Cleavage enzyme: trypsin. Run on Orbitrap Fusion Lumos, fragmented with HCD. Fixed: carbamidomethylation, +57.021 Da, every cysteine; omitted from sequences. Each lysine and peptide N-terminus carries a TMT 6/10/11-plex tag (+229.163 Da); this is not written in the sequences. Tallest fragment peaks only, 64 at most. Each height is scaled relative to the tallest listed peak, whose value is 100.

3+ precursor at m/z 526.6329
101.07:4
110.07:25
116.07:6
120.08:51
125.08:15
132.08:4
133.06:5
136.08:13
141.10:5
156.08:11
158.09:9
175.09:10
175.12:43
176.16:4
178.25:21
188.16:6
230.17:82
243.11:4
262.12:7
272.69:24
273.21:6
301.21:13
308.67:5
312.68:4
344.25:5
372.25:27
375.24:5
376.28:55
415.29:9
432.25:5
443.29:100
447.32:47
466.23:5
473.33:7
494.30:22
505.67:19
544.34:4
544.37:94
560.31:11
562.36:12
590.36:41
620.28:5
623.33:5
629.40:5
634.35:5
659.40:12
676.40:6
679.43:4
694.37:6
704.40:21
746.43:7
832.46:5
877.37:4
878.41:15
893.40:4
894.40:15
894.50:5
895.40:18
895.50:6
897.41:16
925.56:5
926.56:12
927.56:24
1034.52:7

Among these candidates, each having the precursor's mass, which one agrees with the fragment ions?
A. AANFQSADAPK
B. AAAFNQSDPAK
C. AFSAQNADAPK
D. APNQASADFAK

Candidate B.

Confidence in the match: high, 99%
Fragment annotation:
- Q immonium, 101.07
- F immonium, 120.08
- intact tag, 230.17
- int. NQ, 243.11
- int. FN, 262.12
- y3++, 272.69
- a1, 273.21
- b1, 301.21
- a2, 344.25
- b2, 372.25
- y1, 376.28
- a3, 415.29
- b3, 443.29
- y2, 447.32
- y3, 544.37
- a4, 562.36
- b4, 590.36
- y4, 659.40
- a5, 676.40
- b5, 704.40
- y5, 746.43
- b6, 832.46
- b8, 1034.52